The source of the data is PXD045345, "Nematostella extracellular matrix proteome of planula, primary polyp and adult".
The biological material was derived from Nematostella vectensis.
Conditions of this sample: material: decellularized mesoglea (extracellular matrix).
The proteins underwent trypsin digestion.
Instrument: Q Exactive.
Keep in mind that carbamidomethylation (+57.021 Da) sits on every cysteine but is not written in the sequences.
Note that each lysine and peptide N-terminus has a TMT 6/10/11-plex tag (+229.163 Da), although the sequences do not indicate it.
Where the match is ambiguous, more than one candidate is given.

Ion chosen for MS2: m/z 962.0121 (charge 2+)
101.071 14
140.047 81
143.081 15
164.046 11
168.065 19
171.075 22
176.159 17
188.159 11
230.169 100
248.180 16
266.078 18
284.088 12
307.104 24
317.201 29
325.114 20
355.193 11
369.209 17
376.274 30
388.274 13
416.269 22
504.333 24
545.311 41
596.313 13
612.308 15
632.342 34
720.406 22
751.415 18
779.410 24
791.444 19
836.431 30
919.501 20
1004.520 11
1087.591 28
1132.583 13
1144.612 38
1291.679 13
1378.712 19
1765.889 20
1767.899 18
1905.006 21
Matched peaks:
m/z 101.071: imm(Q)
m/z 143.081: int AA
m/z 230.169: cleaved tag
m/z 317.201: b1
m/z 376.274: y1
m/z 388.274: a2
m/z 416.269: b2
m/z 504.333: y2
m/z 545.311: b3
m/z 632.342: b4
m/z 720.406: y4
m/z 751.415: a5
m/z 779.410: b5
m/z 791.444: y5
m/z 836.431: b6
m/z 919.501: y7
m/z 1004.520: b8
m/z 1087.591: y9
m/z 1132.583: b10
m/z 1144.612: y10
m/z 1291.679: y11
m/z 1378.712: y12
Rank 1: SVESFGPAGAASEQK, probability 0.99
Elemental formula: C78[13C]8H137N19[15N]2O28
Monoisotopic mass: 1922.0151 Da
Share of listed intensity explained: 61%
Order taken from the database: P7-A8, G9-A10, S12-E13